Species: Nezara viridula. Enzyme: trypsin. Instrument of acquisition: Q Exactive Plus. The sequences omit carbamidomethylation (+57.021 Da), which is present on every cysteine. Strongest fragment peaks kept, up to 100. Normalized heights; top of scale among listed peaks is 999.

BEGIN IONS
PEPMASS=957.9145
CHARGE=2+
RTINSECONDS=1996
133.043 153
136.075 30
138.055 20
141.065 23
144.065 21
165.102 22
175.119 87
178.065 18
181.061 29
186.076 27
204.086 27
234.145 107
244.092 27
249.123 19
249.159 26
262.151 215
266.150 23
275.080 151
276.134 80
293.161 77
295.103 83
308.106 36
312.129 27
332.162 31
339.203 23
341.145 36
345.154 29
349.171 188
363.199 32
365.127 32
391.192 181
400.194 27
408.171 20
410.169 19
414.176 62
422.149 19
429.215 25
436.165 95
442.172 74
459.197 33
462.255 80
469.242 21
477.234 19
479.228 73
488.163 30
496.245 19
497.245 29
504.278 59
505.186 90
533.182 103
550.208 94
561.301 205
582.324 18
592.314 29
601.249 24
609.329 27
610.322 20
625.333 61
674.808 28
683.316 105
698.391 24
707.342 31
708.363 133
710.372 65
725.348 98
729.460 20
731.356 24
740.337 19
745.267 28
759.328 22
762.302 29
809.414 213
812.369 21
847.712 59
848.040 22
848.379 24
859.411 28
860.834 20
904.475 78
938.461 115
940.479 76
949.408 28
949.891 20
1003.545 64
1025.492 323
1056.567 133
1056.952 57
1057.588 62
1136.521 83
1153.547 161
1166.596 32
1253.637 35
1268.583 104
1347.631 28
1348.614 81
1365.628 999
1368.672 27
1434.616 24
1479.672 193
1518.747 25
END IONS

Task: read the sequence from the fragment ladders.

The precursor, m/z 957.9145 with charge state 2+, has neutral mass 1913.814 Da.

We read the y series from the C-terminus, starting from water plus a proton (19.018):
y1 175.119: +156.101 = R
y2 262.151: +87.032 = S
y3 391.192: +129.041 = E
y4 504.278: +113.086 = L/I
y5 561.301: +57.023 = G
y6 708.363: +147.062 = F
y7 809.414: +101.051 = T
y8 938.461: +129.047 = E
y9 1025.492: +87.031 = S
y10 1153.547: +128.055 = Q
y11 1268.583: +115.036 = D
y12 1365.628: +97.045 = P
y13 1479.672: +114.044 = N
Remainder from the last y ion to MH+: 435.15 = a stretch of undetermined residues

The b series is read from the N-terminus and starts from a proton (1.007):
b ion 276.134: +275.127 = a gap that could be F + Q, or K + M(+15.99)
b ion 436.165: +160.031 = C(+57.02)
b ion 550.208: +114.043 = N

So far the sequence reads (275.127 Da)CNPDQSETFGLESR, with masses in place of the unread parts. L stands for leucine or isoleucine, which have the same mass.

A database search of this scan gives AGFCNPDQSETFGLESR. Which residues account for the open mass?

275.127 Da is AGF, whose residues add up to 275.127.
Total: 1913.821 Da calculated, 1913.814 Da from the precursor.

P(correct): 99%
Ions assigned: 175.119 -> y1+, 262.151 -> y2+, 391.192 -> y3+, 504.278 -> y4+, 561.301 -> y5+, 708.363 -> y6+, 809.414 -> y7+, 938.461 -> y8+, 1025.492 -> y9+, 1153.547 -> y10+, 1268.583 -> y11+, 1365.628 -> y12+, 683.316 -> y12++, 1479.672 -> y13+, 740.337 -> y13++, 276.134 -> b3+, 436.165 -> b4+, 550.208 -> b5+, 1136.521 -> y10-NH3+, 1347.631 -> y12-H2O+, 1348.614 -> y12-NH3+, 674.808 -> y12-NH3++, 533.182 -> b5-NH3+, 745.267 -> b7-NH3+, 408.171 -> a4+, 949.408 -> p-NH3++, 244.092 -> int DQ, 249.123 -> int TF, 275.080 -> int CN, 308.106 -> int FC, 341.145 -> int PDQ, 365.127 -> int GFC, 422.149 -> int FCN, 133.043 -> immonium C(cam)